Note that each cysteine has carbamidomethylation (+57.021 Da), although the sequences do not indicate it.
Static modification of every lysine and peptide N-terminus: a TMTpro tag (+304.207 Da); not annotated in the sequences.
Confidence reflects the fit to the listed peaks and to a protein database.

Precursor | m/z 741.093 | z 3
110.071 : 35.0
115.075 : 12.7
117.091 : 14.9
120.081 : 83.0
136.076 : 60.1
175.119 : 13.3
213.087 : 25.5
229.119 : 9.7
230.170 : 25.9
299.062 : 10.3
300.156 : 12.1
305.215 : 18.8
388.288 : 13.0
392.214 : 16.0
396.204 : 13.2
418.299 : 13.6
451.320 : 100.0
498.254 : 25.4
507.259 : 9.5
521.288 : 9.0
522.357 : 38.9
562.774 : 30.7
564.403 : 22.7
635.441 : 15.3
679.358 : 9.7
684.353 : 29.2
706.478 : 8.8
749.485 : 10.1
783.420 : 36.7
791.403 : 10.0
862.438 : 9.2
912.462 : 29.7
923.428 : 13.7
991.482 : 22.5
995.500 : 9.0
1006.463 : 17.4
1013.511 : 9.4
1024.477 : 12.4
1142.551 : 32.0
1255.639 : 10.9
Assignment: ESYVETELIFALAK (prob. 0.99)
Chemical formula: C91[13C]14H167N17[15N]4O30
Matched intensity: 56%
Cleavages seen: 11 of 13
Source protein: Clathrin heavy chain 1 (CLTC, Q00610)
Protein positions: 1166-1179
Identified fragments:
110.071 : 35.0 (?)
115.075 : 12.7 (?)
117.091 : 14.9 (?)
120.081 : 83.0 (immonium F)
136.076 : 60.1 (immonium Y)
175.119 : 13.3 (?)
213.087 : 25.5 (?)
229.119 : 9.7 (int. VE)
230.170 : 25.9 (?)
299.062 : 10.3 (?)
300.156 : 12.1 (?)
305.215 : 18.8 (intact tag)
388.288 : 13.0 (?)
392.214 : 16.0 (?)
396.204 : 13.2 (?)
418.299 : 13.6 (?)
451.320 : 100.0 (y1)
498.254 : 25.4 (?)
507.259 : 9.5 (?)
521.288 : 9.0 (b2)
522.357 : 38.9 (y2)
562.774 : 30.7 (?)
564.403 : 22.7 (?)
635.441 : 15.3 (y3)
679.358 : 9.7 (?)
684.353 : 29.2 (b3)
706.478 : 8.8 (y4)
749.485 : 10.1 (?)
783.420 : 36.7 (b4)
791.403 : 10.0 (?)
862.438 : 9.2 (?)
912.462 : 29.7 (b5)
923.428 : 13.7 (?)
991.482 : 22.5 (?)
995.500 : 9.0 (b6-18)
1006.463 : 17.4 (?)
1013.511 : 9.4 (b6)
1024.477 : 12.4 (?)
1142.551 : 32.0 (b7)
1255.639 : 10.9 (b8)

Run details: Taxonomy: Homo sapiens. Digestion of the proteins employed trypsin. Acquired on Orbitrap Exploris 480 with HCD.